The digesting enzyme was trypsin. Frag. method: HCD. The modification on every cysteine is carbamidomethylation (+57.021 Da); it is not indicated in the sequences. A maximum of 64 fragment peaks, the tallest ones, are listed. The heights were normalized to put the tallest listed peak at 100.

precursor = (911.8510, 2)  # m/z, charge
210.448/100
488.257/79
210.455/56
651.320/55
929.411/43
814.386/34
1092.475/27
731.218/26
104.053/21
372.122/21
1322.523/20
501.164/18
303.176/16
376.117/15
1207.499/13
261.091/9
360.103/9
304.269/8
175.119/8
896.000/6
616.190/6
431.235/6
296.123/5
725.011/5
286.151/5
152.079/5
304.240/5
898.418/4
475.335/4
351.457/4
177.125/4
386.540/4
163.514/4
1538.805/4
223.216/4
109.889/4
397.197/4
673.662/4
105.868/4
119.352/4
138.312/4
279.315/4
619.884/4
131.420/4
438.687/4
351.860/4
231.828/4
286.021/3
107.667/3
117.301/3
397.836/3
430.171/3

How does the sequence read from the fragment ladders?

A neutral mass of 1821.687 Da follows from the precursor at m/z 911.8510 with charge 2+.

Take water plus a proton (19.018) as the start and read the y series from the C-terminus:
y1 175.119: +156.101 = R
y2 303.176: +128.057 = Q
y3 431.235: +128.059 = Q
y4 488.257: +57.022 = G
y5 651.320: +163.063 = Y
y6 814.386: +163.066 = Y
y7 929.411: +115.025 = D
y8 1092.475: +163.064 = Y
y9 1207.499: +115.024 = D
y10 1322.523: +115.024 = D
MH+ exceeds the last y ion by 500.17, corresponding to an unread stretch

b ions read from the N-terminal end; the starting point is a proton (1.007):
b? 372.122: +371.115 = an unread stretch
b? 501.164: +129.042 = E
b? 616.190: +115.026 = D
b? 731.218: +115.028 = D

Together the steps give [gap 371.115]EDDYDYYGQQR, with each open stretch written as its mass.

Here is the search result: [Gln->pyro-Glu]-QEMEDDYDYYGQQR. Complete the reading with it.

- [Gln->pyro-Glu]-QEM: calculated 371.115, observed 371.115
The peptide's calculated mass is 1821.679 Da.

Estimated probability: 99%
Interpreted peaks: immonium M (104.053), y1+ (175.119), int EM (261.091), y2-NH3+ (286.151), y2+ (303.176), int EDD (360.103), b3+ (372.122), int MED (376.117), y3+ (431.235), y4+ (488.257), b4+ (501.164), b5+ (616.190), y5+ (651.320), b6+ (731.218), y6+ (814.386), y7+ (929.411), y8+ (1092.475), y9+ (1207.499), y10+ (1322.523)